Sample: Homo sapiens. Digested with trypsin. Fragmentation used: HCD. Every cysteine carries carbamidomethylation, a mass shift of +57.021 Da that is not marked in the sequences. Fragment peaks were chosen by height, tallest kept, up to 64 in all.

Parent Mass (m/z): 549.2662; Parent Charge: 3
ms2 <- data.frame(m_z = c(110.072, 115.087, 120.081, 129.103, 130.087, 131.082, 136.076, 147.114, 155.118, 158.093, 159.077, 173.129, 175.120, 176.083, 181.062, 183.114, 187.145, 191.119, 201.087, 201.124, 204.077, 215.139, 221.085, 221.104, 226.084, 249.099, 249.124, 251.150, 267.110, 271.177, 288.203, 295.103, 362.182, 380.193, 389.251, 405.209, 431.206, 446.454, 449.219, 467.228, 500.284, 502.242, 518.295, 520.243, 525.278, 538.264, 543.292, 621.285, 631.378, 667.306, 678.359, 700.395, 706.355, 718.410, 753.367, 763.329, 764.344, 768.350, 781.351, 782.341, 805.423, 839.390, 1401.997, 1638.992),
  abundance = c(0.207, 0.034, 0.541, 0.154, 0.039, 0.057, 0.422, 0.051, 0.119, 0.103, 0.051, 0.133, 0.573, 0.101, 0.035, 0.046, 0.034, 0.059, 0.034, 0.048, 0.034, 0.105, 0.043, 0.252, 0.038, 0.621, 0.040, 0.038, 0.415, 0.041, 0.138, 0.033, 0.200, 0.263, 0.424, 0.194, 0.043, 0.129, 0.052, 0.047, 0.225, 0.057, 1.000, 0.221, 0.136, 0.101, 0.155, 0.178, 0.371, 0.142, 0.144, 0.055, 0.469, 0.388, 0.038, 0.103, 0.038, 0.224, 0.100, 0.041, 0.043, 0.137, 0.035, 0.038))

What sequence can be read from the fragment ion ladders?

A neutral mass of 1644.777 Da follows from the precursor at m/z 549.2662 with charge 3+.

y ions, from the C-terminus, starting at water plus a proton (19.018):
y1 175.120: +156.102 = R
y2 288.203: +113.083 = L/I
y3 389.251: +101.048 = T
y4 518.295: +129.044 = E
y5 631.378: +113.083 = L/I
y6 718.410: +87.032 = S
Last y ion to MH+: 927.37 = unidentified residues

Stepping through the b ions from the N-terminus, beginning from a proton (1.007):
b2 267.110: +266.103 = a gap that fits E + H (order open)
b3 380.193: +113.083 = L/I
b4 467.228: +87.035 = S
b5 538.264: +71.036 = A
b6 667.306: +129.042 = E
b7 781.351: +114.045 = N

Between the cleavages of b 781.351 and y 718.410, by the precursor mass: 147.03 = M(+15.99)

Together the steps give [266.103]LSAENM(ox)SLETLR, with each open stretch written as its mass. L is written for L/I.

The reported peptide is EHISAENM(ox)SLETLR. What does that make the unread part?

Gap 266.103 -> EH (266.102)
The peptide's calculated mass is 1644.778 Da.

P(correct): 0.99
Fragment matches: 175.120 = y1, 288.203 = y2, 389.251 = y3, 518.295 = y4, 631.378 = y5, 718.410 = y6, 267.110 = b2, 380.193 = b3, 467.228 = b4, 538.264 = b5, 667.306 = b6, 781.351 = b7, 158.093 = y1-NH3, 271.177 = y2-NH3, 500.284 = y4-H2O, 700.395 = y6-H2O, 249.099 = b2-H2O, 362.182 = b3-H2O, 449.219 = b4-H2O, 131.082 = internal-SA-CO, 159.077 = internal-SA, 173.129 = internal-IS-CO, 183.114 = internal-IS-H2O, 187.145 = internal-TL-CO, 201.087 = internal-AE, 201.124 = internal-IS, 215.139 = internal-TL, 251.150 = internal-HI, 110.072 = imm. H